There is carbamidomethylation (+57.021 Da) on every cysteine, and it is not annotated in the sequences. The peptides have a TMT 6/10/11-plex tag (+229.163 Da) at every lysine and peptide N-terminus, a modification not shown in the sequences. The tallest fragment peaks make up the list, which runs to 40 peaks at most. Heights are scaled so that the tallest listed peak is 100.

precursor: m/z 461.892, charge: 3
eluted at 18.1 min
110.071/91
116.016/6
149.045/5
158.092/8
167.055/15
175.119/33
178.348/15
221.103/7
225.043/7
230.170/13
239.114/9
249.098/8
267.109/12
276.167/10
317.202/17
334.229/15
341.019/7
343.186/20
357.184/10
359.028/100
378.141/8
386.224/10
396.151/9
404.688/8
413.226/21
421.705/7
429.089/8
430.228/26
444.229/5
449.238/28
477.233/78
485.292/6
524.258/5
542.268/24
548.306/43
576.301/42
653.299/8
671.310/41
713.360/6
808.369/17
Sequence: SCVHEEHTR (prob. 0.99)
Monoisotopic mass: 1382.6564 Da; Share of listed intensity explained: 70%; Bonds covered: 8 of 8; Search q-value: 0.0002; Source protein: A-kinase anchor protein 9 (AKAP9, Q99996); Taxon: Homo sapiens; Measured neutral mass: 1382.654 Da; Order not shown by the fragments: none
Fragment ions:
H immonium: 110.071
b2: 477.233
a3: 548.306
b3: 576.301
y5: 671.310
y1: 175.119
a2: 449.238
y4: 542.268
y3: 413.226
b1: 317.202
y6: 808.369
cleaved tag: 230.170
int(HE): 267.109
y2: 276.167
b4^2: 357.184
int(HEE): 396.151
int(HT): 239.114
int(HEE-H2O): 378.141
y5-H2O: 653.299
y6^2: 404.688
int(HE-H2O): 249.098
y1-NH3: 158.092
b5^2: 421.705
int(HT-H2O): 221.103
b4: 713.360
y4-H2O: 524.258

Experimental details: The study covers Homo sapiens and Mus musculus. Enzymatic digestion was performed using trypsin. Mass spectrometer: LTQ Orbitrap. Fragmentation method: HCD.